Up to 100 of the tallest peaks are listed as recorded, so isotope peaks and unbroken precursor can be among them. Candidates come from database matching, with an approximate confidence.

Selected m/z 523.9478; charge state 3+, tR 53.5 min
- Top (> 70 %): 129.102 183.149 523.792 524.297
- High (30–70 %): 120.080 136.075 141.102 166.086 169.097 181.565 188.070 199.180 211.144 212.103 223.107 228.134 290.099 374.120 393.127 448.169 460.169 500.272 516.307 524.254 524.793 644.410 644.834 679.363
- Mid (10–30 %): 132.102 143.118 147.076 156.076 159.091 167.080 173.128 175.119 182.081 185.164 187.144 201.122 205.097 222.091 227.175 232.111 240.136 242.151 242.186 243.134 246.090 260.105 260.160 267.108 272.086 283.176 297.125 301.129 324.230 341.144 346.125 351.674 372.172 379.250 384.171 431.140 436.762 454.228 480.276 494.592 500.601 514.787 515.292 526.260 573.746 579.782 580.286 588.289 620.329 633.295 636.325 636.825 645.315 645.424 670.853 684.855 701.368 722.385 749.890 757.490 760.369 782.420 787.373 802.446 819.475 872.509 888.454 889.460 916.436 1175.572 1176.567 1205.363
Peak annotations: 132.102 -> y1, 260.160 -> y2, 526.260 -> y4, 760.369 -> y6, 888.454 -> y7, 1175.572 -> y10, 588.289 -> y10²⁺, 644.834 -> y11²⁺, 701.368 -> y12²⁺, 749.890 -> y13²⁺, 169.097 -> b2, 242.151 -> y2-H2O, 243.134 -> y2-NH3, 372.172 -> y3-NH3, 579.782 -> y10-NH3²⁺, 636.325 -> y11-NH3²⁺, 141.102 -> a2, 136.075 -> immonium Y, 580.286 -> y10-NH3²⁺ 13C, 636.825 -> y11-NH3²⁺ 13C, 889.460 -> y7 13C, 1176.567 -> y10 13C
What it could be:
  APIISAEKAYHEQL 99%
Elemental formula: C71H112N18O22 | Monoisotopic mass: 1568.8199 Da | Mass error: +1.1 ppm | Matched intensity: 19% | Cleavages seen: 9 of 13 | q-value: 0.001 | Protein: Tubulin alpha-8 chain (TUBA8, Q9NY65) | Observed mass: 1568.822 Da

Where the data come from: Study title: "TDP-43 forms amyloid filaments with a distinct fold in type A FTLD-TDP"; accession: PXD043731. This sample is of Homo sapiens origin. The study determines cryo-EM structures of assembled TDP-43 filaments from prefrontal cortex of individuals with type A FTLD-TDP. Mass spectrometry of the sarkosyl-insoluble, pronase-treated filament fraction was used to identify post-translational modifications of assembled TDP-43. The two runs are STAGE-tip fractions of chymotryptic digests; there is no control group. The protease here was chymotrypsin. Instrument: Orbitrap Eclipse; fragmentation: HCD.